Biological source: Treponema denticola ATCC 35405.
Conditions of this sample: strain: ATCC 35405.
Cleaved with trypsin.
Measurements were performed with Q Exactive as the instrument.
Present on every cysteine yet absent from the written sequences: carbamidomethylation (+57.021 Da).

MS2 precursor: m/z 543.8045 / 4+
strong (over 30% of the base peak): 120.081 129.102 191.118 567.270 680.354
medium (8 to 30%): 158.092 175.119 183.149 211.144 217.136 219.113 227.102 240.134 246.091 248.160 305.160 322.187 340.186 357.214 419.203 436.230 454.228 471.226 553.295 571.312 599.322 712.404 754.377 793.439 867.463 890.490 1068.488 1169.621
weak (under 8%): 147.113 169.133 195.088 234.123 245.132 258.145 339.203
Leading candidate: EKVDVKPEIMIPLIMNFR (very strong)
Modified residues: none
Formula: C99H166N24O26S2
Theoretical neutral mass: 2171.1847 Da
Explained intensity: 76%
Backbone bonds with an ion: 11 of 17
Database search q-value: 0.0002
Taxon: Treponema denticola
Measured neutral mass: 2171.189 Da
Marked peaks: [(120.08, "imm. F"), (567.27, "y(4)"), (680.35, "y(5)"), (436.23, "y(3)"), (183.15, "IP-28 internal"), (175.12, "y(1)"), (240.13, "b(2)-18"), (227.10, "PE internal"), (211.14, "IP internal"), (217.14, "IM-28 internal"), (340.19, "b(3)-17"), (793.44, "y(6)"), (890.49, "y(7)"), (571.31, "b(5)"), (357.21, "b(3)"), (419.20, "y(3)-17"), (305.16, "y(2)-17"), (158.09, "y(1)-17"), (553.30, "b(5)-18"), (246.09, "MN internal"), (322.19, "y(2)"), (1169.62, "b(10)"), (454.23, "b(4)-18"), (471.23, "PEIM internal"), (245.13, "IM internal"), (339.20, "b(3)-18"), (258.15, "b(2)")]